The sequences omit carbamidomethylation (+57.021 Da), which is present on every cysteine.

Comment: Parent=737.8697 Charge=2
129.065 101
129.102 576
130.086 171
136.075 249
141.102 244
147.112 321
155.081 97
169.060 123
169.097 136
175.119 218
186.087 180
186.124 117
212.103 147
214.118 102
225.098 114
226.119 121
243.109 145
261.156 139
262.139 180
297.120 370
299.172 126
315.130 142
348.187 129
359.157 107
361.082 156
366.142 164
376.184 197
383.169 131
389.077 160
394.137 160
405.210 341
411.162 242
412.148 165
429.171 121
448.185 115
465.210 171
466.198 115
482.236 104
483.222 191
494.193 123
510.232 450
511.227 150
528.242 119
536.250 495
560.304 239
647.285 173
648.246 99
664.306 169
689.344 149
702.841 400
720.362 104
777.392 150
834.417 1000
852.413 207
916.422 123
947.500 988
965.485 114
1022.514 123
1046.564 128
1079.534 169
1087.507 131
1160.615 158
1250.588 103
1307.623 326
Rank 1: EGQNVIGLQMGSNK - near certain
Calculated mass: 1473.7246 Da; Residues the ladder does not order: E1-Q3
Peak annotations:
- y1-H2O, 129.102
- y1-NH3, 130.086
- y1, 147.112
- b2-H2O, 169.060
- int(GQ), 186.087
- int(NV-CO), 186.124
- int(NV), 214.118
- int(QN), 243.109
- y2, 261.156
- b3-H2O, 297.120
- int(GLQ), 299.172
- b3, 315.130
- y3, 348.187
- y4, 405.210
- b4-H2O, 411.162
- b4-NH3, 412.148
- b4, 429.171
- b5-H2O, 510.232
- b5, 528.242
- y5, 536.250
- y6-NH3, 647.285
- y6, 664.306
- y7, 777.392
- y8, 834.417
- y9, 947.500
- y10, 1046.564
- y11, 1160.615

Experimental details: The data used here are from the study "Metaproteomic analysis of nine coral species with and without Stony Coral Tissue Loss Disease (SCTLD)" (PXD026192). Experimental condition: organism: Meandrina meandrites; material: coral nubbin (tissue with skeleton). Protein digestion was performed with trypsin. Which instrument? Orbitrap Fusion Lumos.